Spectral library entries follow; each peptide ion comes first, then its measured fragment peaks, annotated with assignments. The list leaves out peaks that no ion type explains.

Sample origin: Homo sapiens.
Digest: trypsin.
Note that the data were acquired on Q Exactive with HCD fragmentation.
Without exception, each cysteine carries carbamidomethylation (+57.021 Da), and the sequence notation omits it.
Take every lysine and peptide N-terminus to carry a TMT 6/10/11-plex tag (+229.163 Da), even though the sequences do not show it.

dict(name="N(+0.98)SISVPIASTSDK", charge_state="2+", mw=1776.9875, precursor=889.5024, mz=[230.170,282.181,345.197,369.214,376.276,432.229,491.303,517.318,545.314,578.335,604.351,614.335,632.346,679.383,703.420,713.404,731.414,766.415,828.466,829.470,837.452,880.995,941.552,1029.578,1047.589,1433.804], intensity=[68,5,100,3,49,17,7,8,13,12,8,12,39,5,17,7,21,12,3,3,13,4,3,3,27,3], assignment=["cleaved tag","internal-PIA","b1","internal-PIAS","y1","b2","y2","a3","b3","y3","a4","b4-H2O","b4","y4","a5","b5-H2O","b5","y5","b6","b6 iso1","y6","prec-NH3++","b7","y8-H2O","y8","y12"])
Estimated confidence: 99%

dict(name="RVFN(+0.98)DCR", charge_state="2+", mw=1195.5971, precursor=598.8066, mz=[112.087,133.043,158.092,175.119,230.170,318.123,335.150,374.222,386.272,431.736,450.177,457.345,468.316,565.205,589.801,590.295,604.413,615.385,632.411,730.411,747.438,845.438,862.465,1022.496], intensity=[4,2,3,16,12,11,100,14,8,8,15,3,4,6,8,19,3,3,4,7,22,18,33,4], assignment=["imm. R-NH3","imm. C(cam)","y1-NH3","y1","cleaved tag","y2-NH3","y2","b4++","b1","b5++","y3","a2","b2-NH3","y4","prec-H2O++","prec-NH3++","a3","b3-NH3","b3","b4-NH3","b4","b5-NH3","b5","b6"])
Estimated confidence: 99%